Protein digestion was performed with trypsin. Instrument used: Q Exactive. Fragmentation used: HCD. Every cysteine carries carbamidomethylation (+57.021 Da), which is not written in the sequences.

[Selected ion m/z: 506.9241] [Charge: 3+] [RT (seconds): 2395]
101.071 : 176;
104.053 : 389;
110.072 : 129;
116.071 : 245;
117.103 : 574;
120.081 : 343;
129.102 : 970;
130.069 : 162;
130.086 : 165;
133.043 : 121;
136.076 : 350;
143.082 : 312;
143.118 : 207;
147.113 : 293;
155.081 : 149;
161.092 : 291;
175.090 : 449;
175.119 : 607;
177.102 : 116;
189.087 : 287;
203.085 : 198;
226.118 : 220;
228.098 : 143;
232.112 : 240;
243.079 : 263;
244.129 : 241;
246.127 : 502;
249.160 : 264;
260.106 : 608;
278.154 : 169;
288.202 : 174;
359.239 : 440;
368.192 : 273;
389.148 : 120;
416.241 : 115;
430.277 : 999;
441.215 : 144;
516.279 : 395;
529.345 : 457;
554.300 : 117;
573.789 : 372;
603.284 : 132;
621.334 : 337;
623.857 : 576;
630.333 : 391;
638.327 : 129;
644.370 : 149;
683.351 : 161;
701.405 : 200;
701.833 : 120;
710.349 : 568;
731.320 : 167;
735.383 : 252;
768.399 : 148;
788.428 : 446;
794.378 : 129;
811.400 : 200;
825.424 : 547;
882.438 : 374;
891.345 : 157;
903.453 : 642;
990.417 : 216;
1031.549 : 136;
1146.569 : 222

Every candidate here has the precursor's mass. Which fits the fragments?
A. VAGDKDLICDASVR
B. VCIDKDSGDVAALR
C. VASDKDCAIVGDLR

B, peptide VCIDKDSGDVAALR. Tally of matched b and y ions: 2 for A, 17 for B and 4 for C.

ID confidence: 99%
Assigned peaks: 133.043 = imm. C(cam) | 143.082 = internal-AA | 175.119 = y1 | 232.112 = a2 | 244.129 = internal-DK | 260.106 = b2 | 288.202 = y2 | 359.239 = y3 | 389.148 = internal-CID | 430.277 = y4 | 516.279 = y10(2+) | 529.345 = y5 | 573.789 = y11(2+) | 621.334 = y12-H2O(2+) | 630.333 = y12(2+) | 644.370 = y6 | 701.405 = y7 | 701.833 = y13-NH3(2+) | 710.349 = y13(2+) | 788.428 = y8 | 903.453 = y9 | 990.417 = b9 | 1031.549 = y10 | 1146.569 = y11